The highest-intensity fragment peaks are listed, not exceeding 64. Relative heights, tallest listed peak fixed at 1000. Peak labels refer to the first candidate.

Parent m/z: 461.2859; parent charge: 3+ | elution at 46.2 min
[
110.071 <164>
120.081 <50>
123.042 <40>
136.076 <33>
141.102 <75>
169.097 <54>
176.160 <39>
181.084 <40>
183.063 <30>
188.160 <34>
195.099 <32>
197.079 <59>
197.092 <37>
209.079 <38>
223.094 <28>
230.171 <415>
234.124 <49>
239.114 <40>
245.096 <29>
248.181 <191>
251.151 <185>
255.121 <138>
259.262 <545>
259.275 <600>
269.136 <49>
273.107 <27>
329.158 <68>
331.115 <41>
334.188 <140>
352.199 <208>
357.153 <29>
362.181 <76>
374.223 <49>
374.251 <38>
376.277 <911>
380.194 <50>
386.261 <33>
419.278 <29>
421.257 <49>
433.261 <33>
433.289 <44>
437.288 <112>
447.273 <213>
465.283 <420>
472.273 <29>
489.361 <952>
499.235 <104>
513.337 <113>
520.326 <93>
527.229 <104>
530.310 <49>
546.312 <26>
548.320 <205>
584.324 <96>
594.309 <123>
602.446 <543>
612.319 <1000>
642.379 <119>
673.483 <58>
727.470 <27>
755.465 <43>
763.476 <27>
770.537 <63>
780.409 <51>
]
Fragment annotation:
mz,ion
110.071,imm(H)
141.102,PA-CO internal
169.097,PA internal
230.171,whole tag
239.114,HT internal
245.096,M[Oxidation]P internal
251.151,b2+
334.188,b3-H2O+
352.199,b3+
376.277,y1+
437.288,a4+
447.273,b4-H2O+
465.283,b4+
489.361,y2+
499.235,HTLM[Oxidation] internal
548.320,b5-CH4SO+
584.324,a5+
594.309,b5-H2O+
602.446,y3+
612.319,b5+
673.483,y4+
770.537,y5+
780.409,b7+
Proposed sequence: IHTLM[Oxidation]PAIIK[TMT6plex]
Conf.: 0.99
Calculated monoisotopic mass: 1380.8366 Da
Mass error: -0.5 ppm
Intensity explained: 66%
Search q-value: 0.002
From protein: GTPase Der (der, P50743)
Species: Bacillus subtilis

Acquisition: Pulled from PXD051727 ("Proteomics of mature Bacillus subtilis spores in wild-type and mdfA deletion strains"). Organism: Bacillus subtilis PY79. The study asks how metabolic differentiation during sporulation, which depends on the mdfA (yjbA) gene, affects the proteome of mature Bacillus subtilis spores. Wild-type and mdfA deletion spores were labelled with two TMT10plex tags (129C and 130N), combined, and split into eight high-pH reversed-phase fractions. Recorded for this sample: strain: PY79; material: mature spores; extract: high pH reversed-phase peptide fraction; fraction: 6. Digested with trypsin. Acquisition instrument: Orbitrap Fusion.